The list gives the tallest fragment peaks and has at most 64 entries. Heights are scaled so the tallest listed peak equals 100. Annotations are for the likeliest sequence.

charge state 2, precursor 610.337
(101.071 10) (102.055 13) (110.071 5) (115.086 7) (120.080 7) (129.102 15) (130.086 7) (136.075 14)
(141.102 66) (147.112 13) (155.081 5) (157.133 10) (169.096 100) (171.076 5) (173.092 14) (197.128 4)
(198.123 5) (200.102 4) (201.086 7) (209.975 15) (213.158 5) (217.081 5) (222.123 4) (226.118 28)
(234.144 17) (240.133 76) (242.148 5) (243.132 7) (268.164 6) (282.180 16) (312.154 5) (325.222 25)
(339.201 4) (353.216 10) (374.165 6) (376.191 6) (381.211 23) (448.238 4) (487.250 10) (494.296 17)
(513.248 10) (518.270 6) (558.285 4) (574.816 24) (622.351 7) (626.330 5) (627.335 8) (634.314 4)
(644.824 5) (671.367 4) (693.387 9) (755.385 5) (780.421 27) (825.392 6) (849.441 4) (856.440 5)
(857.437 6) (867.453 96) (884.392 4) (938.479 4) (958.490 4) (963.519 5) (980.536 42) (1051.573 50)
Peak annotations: 147.112 y1 +K, 234.144 y2 +S, 381.211 y3 +F, 494.296 y4 +I, 622.351 y5 +Q, 693.387 y6 +A, 780.421 y7 +S, 867.453 y8 +S, 980.536 y9 +I, 1051.573 y10 +A, 574.816 y11²⁺ +P, 169.096 b2 +AP, 240.133 b3 +A, 353.216 b4 +I, 129.102 y1-H2O, 130.086 y1-NH3, 849.441 y8-H2O, 963.519 y9-NH3, 222.123 b3-H2O, 141.102 a2, 325.222 a4, 200.102 AQ internal, 242.148 QI internal, 282.180 PAI internal, 374.165 SSAQ internal, 101.071 imm. Q, 120.080 imm. F
Proposed sequence: APAISSAQIFSK - confident
PTMs: none
Calculated mass: 1218.6608 Da
Intensity explained: 72%
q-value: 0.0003
Observed mass: 1218.659 Da
Order not shown by the fragments: none

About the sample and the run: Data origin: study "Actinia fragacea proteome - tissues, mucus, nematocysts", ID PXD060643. Sample source (organism): Actinia fragacea. The proteins were cleaved with trypsin. Spectra from Q Exactive HF.